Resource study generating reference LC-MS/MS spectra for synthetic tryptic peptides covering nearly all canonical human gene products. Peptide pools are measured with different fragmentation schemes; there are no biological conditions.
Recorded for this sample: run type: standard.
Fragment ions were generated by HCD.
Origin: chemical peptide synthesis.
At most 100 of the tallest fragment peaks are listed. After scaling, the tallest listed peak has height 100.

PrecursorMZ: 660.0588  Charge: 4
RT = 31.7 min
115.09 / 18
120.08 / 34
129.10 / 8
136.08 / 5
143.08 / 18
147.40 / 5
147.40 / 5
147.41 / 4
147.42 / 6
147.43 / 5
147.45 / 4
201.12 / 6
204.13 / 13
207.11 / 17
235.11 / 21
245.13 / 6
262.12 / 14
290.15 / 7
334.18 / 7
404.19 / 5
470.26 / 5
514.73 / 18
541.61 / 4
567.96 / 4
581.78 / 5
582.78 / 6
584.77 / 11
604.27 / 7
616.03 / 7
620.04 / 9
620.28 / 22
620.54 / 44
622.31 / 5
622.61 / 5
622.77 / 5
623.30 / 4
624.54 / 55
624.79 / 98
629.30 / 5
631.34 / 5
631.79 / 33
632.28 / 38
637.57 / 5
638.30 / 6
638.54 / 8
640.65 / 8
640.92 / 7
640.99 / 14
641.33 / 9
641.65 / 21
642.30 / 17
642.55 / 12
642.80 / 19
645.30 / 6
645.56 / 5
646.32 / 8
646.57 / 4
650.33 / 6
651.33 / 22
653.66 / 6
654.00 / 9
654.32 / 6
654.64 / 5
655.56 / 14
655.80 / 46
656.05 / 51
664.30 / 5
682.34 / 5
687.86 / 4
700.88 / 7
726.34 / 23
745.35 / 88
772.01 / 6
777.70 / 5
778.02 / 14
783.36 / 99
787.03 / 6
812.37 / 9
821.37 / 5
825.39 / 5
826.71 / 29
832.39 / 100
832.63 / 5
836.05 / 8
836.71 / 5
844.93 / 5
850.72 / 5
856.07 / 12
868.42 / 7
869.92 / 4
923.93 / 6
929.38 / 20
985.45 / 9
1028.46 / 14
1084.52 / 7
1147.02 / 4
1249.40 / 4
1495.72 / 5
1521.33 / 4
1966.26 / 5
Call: AAFNGPYAHKEGPEYHWSVYEGK
Probability correct: 90%
Alternative assignments: none
Modifications: none
Chemical formula: C123H165N31O35
Calculated monoisotopic mass: 2636.2084 Da
Error: -0.9 ppm
Share of listed intensity explained: 51%
Cleavages seen: 8 of 22
Observed mass: 2636.206 Da
Fragment matches: {"a2+": 115.09, "imm F": 120.08, "y1-H2O+": 129.10, "imm Y": 136.08, "b2+": 143.08, "y2+": 204.13, "b3+": 290.15, "b4+": 404.19, "y9++": 584.77, "y21++++": 624.54, "y21++++ isotope": 624.79, "y22++++": 642.30, "y22++++ isotope": 642.55, "y22++++ 2nd isotope": 642.80, "p-H2O++++": 655.56, "p-NH3++++": 655.80, "p-NH3++++ isotope": 656.05, "y6+": 682.34, "y19+++": 745.35, "y20+++": 783.36, "y21+++": 832.39, "y22+++": 856.07, "y7+": 868.42}